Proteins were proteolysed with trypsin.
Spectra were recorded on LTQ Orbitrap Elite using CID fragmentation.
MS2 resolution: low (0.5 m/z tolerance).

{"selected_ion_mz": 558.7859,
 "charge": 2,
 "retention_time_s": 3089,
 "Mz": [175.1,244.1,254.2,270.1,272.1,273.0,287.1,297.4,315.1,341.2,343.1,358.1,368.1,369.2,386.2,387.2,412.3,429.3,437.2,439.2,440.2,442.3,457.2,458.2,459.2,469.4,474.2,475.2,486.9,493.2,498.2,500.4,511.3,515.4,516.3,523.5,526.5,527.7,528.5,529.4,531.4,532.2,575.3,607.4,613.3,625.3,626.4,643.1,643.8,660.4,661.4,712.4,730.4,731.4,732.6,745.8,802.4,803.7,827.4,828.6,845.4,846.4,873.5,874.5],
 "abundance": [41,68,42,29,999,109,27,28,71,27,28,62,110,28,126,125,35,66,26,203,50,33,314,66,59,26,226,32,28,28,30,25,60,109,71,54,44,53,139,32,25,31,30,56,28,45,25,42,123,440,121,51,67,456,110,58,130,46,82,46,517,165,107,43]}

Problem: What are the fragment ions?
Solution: 272.1 [y2+] | 845.4 [b10+] | 731.4 [y7+] | 660.4 [y6+] | 457.2 [b6+] | 474.2 [y4+] | 439.2 [b6-H2O+] | 846.4 [b10+ isotope] | 802.4 [y8+] | 386.2 [b5+] | 387.2 [y3+] | 661.4 [y6+ isotope] | 368.1 [b5-H2O+] | 732.6 [y7+ isotope] | 515.4 [y11++] | 873.5 [y9+] | 827.4 [b10-H2O+] | 315.1 [b4+] | 244.1 [b3+] | 730.4 [b9+] | 429.3 [a6+] | 458.2 [b6+ isotope] | 712.4 [b9-H2O+] | 440.2 [b6-H2O+ isotope] | 625.3 [b8-H2O+] | 874.5 [y9+ isotope] | 254.2 [y2-H2O+] | 175.1 [y1+] | 475.2 [y4+ isotope]

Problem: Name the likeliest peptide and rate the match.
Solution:
1. SGVAAAVSSDPR (0.95)

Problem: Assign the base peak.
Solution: Ion: y2+. m/z: 272.1. Corresponds to the last 2 residues (PR), charge 1+.

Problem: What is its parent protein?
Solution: Peroxidase (Q05855, Triticum aestivum), residues 43 to 54; number of other genes with the same peptide: 19.

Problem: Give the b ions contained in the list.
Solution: b3, b4, b5, b6, b9 and b10.